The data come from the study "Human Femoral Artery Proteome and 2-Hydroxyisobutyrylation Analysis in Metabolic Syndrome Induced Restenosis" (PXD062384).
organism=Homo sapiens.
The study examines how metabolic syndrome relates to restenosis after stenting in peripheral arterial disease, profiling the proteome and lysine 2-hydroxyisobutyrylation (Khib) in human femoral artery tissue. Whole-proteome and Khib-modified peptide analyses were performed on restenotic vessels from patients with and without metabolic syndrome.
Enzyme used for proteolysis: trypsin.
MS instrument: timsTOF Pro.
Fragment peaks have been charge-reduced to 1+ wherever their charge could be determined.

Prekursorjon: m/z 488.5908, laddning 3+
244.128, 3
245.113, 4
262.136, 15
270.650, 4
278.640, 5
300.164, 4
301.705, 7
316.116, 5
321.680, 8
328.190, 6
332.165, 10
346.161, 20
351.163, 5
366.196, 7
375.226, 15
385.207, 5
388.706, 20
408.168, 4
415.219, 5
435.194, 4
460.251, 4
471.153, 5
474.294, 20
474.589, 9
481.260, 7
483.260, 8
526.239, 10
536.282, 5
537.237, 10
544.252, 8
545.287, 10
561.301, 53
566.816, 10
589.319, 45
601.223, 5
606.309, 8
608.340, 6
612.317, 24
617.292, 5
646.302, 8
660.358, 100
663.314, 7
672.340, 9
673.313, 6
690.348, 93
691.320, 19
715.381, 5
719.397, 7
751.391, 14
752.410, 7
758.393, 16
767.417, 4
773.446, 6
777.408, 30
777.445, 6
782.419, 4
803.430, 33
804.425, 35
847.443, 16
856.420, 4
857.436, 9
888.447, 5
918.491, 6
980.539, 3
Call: HKYN[+0.9840]FIADVVEK - 0.90
Modified residues: deamidation on N4
Chemical formula: C68H102N16O20
Precursor error: +3.4 ppm
Backbone bonds with an ion: 6 of 11
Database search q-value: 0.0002
Taxon: Homo sapiens
Residues whose order the peaks leave open: H1-N4, V10-K12
Interpreted peaks:
660.358: y6+
589.319: y5+
474.294: y4+
346.161: b5++
691.320: b5+
375.226: y3+
526.239: b4-H2O+
857.436: b7-H2O+
544.252: b4+
321.680: y6-H2O++
673.313: b5-H2O+
773.446: y7+
328.190: internal-VVE
385.207: internal-ADVV